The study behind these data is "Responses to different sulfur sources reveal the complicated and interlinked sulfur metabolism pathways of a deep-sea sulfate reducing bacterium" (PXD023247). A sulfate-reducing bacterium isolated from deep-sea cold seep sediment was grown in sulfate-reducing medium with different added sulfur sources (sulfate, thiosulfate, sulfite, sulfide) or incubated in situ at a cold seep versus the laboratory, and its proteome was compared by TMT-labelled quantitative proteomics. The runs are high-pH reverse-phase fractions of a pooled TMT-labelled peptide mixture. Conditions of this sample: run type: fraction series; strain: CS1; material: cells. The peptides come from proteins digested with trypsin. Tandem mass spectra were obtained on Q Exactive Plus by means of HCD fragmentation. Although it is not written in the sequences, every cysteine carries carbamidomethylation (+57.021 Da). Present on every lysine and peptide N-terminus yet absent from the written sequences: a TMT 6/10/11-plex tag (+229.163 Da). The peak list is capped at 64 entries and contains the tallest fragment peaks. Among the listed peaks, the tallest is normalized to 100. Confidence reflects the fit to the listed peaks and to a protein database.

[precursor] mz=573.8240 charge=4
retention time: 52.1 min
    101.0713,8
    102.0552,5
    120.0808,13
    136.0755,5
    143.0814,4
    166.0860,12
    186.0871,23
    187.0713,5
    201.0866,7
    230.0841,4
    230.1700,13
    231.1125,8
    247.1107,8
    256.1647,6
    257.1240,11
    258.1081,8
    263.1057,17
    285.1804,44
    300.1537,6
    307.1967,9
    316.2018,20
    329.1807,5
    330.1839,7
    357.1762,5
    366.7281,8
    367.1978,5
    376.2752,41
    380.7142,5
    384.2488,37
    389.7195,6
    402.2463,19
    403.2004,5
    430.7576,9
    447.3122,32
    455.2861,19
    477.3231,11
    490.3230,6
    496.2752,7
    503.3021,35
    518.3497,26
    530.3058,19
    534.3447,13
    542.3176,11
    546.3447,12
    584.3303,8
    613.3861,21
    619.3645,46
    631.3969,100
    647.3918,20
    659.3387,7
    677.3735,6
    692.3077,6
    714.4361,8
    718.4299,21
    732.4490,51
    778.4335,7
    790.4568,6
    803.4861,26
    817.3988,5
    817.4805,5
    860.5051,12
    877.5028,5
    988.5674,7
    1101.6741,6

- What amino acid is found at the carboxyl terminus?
  That is lysine (K).

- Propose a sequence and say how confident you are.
  FLELAGQAAEGVVM[Oxidation]PGTK
Estimated probability: 99%

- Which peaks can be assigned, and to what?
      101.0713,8 Q immonium
    102.0552,5 E immonium
    120.0808,13 F immonium
    136.0755,5 none
    143.0814,4 internal AA
    166.0860,12 none
    186.0871,23 internal GQ
    187.0713,5 internal EG
    201.0866,7 internal AE
    230.0841,4 none
    230.1700,13 cleaved tag
    231.1125,8 none
    247.1107,8 internal VM[Oxidation]
    256.1647,6 internal GVV
    257.1240,11 internal AGQ
    258.1081,8 internal AEG
    263.1057,17 none
    285.1804,44 none
    300.1537,6 none
    307.1967,9 y4-H2O 2+
    316.2018,20 y4 2+
    329.1807,5 none
    330.1839,7 none
    357.1762,5 internal AEGV
    366.7281,8 none
    367.1978,5 none
    376.2752,41 y1
    380.7142,5 y5-H2O 2+
    384.2488,37 none
    389.7195,6 y5 2+
    402.2463,19 none
    403.2004,5 internal GVVM[Oxidation]
    430.7576,9 none
    447.3122,32 none
    455.2861,19 none
    477.3231,11 y2
    490.3230,6 b2
    496.2752,7 none
    503.3021,35 none
    518.3497,26 none
    530.3058,19 none
    534.3447,13 y3
    542.3176,11 none
    546.3447,12 none
    584.3303,8 none
    613.3861,21 y4-H2O
    619.3645,46 b3
    631.3969,100 y4
    647.3918,20 none
    659.3387,7 none
    677.3735,6 none
    692.3077,6 none
    714.4361,8 b4-H2O
    718.4299,21 none
    732.4490,51 b4
    778.4335,7 y5
    790.4568,6 none
    803.4861,26 b5
    817.3988,5 none
    817.4805,5 none
    860.5051,12 b6
    877.5028,5 y6
    988.5674,7 b7
    1101.6741,6 none

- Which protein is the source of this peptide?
  ABC transporter substrate-binding protein (E8L03_15205, A0ABX6NKN9), residues 262 to 279; it is shared, with other genes numbering 1.